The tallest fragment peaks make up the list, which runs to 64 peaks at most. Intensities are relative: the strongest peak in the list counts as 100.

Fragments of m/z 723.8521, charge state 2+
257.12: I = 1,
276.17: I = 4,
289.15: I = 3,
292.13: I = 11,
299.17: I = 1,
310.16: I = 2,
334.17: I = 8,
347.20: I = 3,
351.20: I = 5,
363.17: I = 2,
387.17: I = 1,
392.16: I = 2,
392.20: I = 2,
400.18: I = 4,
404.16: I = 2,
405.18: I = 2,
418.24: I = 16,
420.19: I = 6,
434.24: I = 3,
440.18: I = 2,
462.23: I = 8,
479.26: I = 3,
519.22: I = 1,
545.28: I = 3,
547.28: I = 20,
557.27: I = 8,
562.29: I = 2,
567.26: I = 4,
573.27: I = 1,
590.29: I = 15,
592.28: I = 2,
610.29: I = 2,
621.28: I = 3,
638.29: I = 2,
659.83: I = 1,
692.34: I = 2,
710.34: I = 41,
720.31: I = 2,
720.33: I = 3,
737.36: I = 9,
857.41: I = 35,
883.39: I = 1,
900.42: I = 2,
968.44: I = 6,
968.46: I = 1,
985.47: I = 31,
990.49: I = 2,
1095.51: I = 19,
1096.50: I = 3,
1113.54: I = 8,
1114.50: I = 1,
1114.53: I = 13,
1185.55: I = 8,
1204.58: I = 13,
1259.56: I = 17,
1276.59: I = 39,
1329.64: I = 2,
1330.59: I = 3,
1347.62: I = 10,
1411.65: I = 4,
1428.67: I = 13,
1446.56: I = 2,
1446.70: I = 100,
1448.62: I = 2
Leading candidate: VAYQQFYEAATR
Match confidence: 0.99
Mods: none
Chemical formula: C66H95N17O20
Calculated monoisotopic mass: 1445.6939 Da
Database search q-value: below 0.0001
Protein: YD repeat protein (Amuc_2152, B2UPT2)
Location: 1846-1857
Precursor neutral mass: 1445.690 Da
Fragment matches: 1446.70 [precursor], 710.34 [y6], 1276.59 [y10], 857.41 [y7], 985.47 [y8], 547.28 [y5], 1095.51 [y9-H2O], 1259.56 [y10-NH3], 418.24 [y4], 590.29 [b5], 292.13 [int YQ], 1347.62 [y11], 737.36 [b6], 557.27 [y9++], 1113.54 [y9], 462.23 [b4], 334.17 [b3], 420.19 [int YQQ], 968.44 [y8-NH3], 276.17 [y2], 567.26 [int YQQF], 1096.50 [y9-NH3], 434.24 [a4], 347.20 [y3], 720.33 [b6-NH3], 900.42 [b7], 363.17 [int AYQ], 692.34 [y6-H2O], 440.18 [int FYE], 573.27 [b5-NH3], 883.39 [b7-NH3]

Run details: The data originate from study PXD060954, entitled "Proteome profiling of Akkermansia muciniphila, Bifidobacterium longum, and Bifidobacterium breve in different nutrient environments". Organism of origin: Akkermansia muciniphila ATCC BAA-835. Conditions of this sample: strain: ATCC BAA-835; treatment: monoculture; medium: BHI base medium; material: cell pellet; time: 24 h. The protease here was trypsin. The instrument was timsTOF Pro.